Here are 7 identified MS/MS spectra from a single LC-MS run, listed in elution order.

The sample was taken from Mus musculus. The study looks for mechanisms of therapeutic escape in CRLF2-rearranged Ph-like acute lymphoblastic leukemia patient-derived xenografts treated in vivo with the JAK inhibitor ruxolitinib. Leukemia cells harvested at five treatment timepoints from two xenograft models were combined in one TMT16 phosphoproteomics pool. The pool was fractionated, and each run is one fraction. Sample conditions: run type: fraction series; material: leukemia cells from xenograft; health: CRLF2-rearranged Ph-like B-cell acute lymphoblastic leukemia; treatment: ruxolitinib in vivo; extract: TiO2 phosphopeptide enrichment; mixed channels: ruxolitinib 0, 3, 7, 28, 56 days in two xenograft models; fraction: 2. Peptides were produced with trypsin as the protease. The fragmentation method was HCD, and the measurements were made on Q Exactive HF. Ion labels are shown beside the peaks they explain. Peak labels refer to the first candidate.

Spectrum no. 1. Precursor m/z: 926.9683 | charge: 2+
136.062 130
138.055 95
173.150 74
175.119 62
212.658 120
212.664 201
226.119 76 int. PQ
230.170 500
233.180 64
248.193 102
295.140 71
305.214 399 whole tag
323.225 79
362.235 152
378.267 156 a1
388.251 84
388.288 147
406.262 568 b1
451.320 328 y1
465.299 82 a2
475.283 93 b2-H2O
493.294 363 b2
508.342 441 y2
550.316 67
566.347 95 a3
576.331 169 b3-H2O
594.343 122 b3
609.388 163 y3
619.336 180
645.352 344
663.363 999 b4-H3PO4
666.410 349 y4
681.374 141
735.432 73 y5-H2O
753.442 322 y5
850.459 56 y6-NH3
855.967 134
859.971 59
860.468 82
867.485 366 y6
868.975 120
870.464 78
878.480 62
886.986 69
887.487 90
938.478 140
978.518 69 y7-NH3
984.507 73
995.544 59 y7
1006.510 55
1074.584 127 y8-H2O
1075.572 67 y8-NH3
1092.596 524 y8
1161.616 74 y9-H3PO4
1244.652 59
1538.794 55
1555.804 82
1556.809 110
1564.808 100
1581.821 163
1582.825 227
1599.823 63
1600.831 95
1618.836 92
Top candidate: [+304.2071]-TSTS[+79.9663]PQNSGTGK[+304.2071] (high)
Theoretical neutral mass: 1851.9225 Da
Order not shown by the fragments: none

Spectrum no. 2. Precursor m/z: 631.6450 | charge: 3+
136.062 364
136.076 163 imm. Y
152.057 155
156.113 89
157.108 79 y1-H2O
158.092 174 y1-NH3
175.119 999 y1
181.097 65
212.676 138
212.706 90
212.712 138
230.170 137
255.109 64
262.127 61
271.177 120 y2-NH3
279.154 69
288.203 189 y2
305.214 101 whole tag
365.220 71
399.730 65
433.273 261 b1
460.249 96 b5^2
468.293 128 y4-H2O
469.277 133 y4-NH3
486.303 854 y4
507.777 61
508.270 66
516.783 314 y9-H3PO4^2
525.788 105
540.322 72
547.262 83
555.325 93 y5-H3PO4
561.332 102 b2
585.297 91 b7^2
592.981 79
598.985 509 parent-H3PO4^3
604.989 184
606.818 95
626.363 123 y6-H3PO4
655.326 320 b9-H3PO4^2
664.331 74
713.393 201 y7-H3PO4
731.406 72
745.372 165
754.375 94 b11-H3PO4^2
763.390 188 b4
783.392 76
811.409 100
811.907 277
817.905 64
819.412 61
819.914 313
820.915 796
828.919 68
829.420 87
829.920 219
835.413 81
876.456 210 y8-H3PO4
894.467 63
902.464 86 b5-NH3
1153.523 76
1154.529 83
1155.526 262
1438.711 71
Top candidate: [+304.2071]-QQSDRYSAS[+79.9663]PTLR (high)
Theoretical neutral mass: 1891.9114 Da
Order not shown by the fragments: S3-D4, Y6-S7, A8-S9, P10-T11

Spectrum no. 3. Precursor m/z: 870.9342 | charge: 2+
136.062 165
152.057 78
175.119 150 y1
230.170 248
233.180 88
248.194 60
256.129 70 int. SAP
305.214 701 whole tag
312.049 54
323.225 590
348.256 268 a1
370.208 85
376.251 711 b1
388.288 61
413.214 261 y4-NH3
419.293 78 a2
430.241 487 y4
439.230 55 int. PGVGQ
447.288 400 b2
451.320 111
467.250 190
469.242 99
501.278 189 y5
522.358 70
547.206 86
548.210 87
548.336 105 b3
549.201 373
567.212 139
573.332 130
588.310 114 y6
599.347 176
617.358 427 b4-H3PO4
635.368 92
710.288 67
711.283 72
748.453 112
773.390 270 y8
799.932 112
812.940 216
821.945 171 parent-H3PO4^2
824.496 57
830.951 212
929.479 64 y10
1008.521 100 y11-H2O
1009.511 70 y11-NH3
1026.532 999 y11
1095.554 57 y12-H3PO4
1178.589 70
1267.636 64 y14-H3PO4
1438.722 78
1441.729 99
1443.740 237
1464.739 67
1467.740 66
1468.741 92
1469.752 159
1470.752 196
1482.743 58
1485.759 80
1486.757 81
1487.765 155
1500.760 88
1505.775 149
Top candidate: [+304.2071]-AATS[+79.9663]PGVGQSAPGTR (high)
Theoretical neutral mass: 1739.8528 Da
Order not shown by the fragments: G6-V7, G8-Q9, P12-T14

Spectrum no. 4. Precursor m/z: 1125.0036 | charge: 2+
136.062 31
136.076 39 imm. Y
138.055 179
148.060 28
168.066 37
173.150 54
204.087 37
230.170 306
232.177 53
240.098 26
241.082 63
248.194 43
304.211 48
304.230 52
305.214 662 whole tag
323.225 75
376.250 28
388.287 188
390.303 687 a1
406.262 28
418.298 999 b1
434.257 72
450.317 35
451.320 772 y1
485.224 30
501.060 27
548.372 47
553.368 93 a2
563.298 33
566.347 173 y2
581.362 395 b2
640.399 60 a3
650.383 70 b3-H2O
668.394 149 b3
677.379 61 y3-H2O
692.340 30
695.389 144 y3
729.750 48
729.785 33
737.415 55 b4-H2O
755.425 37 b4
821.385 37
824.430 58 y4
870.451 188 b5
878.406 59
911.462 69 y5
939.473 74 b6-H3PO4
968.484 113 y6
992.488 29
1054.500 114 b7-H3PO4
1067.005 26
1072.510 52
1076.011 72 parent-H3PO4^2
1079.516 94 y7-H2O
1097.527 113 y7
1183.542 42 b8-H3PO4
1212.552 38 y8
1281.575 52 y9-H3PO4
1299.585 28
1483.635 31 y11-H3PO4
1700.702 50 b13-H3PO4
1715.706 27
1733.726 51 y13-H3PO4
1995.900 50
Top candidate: [+304.2071]-IYSSDS[+79.9663]DEGSEEDK[+304.2071] (high)
Theoretical neutral mass: 2247.9917 Da
Order not shown by the fragments: none

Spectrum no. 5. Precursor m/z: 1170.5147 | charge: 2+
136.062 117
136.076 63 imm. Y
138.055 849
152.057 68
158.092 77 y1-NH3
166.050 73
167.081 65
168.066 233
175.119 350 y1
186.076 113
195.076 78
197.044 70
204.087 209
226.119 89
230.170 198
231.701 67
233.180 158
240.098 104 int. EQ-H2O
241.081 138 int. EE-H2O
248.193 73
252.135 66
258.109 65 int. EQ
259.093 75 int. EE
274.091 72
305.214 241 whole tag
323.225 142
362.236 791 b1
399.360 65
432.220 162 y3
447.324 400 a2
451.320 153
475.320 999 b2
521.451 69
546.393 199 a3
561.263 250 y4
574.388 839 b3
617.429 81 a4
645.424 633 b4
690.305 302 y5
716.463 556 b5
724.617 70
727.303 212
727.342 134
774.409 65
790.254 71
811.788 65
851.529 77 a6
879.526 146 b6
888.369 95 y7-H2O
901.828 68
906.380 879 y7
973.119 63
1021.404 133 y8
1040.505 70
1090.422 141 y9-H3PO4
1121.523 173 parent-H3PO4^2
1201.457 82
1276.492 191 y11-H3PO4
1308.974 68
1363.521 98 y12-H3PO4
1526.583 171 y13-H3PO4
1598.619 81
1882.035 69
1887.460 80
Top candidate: [+304.2071]-GLVAAYSGES[+79.9663]DSEEEQER (fairly high)
Theoretical neutral mass: 2339.0127 Da
Order not shown by the fragments: S7-S10, S12-E13, Q16-E17

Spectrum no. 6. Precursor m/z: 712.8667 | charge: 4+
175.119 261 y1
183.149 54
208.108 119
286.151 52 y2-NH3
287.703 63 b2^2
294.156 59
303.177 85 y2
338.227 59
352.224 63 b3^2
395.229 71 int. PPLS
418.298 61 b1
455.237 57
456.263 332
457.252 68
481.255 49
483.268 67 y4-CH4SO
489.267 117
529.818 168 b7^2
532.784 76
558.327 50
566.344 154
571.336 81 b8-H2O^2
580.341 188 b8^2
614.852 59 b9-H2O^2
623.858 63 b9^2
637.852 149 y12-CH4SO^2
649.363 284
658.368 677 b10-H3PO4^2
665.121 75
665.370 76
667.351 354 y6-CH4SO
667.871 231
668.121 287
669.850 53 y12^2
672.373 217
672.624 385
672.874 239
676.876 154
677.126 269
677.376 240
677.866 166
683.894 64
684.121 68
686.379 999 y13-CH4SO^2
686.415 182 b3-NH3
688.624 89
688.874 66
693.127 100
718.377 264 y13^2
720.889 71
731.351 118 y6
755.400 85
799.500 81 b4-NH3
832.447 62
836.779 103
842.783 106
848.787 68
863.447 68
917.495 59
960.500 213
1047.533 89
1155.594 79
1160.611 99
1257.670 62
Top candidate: [+304.2071]-LRELAGNTSS[+79.9663]PPLSPGRPSPM[+15.9949]QR (fairly high); [+304.2071]-LRELAGNTS[+79.9663]SPPLSPGRPSPM[+15.9949]QR (very low)
The peaks do not settle the modification site.
Theoretical neutral mass: 2847.4387 Da
Order not shown by the fragments: L4-N7, P12-R17, P18-M21

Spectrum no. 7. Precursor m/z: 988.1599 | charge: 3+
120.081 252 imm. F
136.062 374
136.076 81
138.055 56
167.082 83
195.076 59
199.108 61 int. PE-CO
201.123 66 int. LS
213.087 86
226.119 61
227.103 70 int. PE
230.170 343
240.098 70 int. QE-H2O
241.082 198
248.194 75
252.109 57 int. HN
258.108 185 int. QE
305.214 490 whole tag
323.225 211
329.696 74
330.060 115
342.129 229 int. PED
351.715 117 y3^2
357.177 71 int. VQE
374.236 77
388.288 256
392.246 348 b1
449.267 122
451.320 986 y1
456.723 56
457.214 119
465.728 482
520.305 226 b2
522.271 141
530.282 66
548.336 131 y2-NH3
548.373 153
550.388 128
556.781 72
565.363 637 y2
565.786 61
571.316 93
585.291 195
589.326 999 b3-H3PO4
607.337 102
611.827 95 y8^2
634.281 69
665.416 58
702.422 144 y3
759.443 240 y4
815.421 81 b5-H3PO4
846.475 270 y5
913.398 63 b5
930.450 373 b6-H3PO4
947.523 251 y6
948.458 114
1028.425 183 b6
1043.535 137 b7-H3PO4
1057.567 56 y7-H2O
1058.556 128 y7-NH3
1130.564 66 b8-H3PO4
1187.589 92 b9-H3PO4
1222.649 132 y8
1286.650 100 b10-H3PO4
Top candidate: [+304.2071]-SQS[+79.9663]PEDLSGVQEVFQTSGHNK[+304.2071] (fairly high)
Theoretical neutral mass: 2961.4366 Da
Order not shown by the fragments: S3-E5, L7-V13, F14-Q15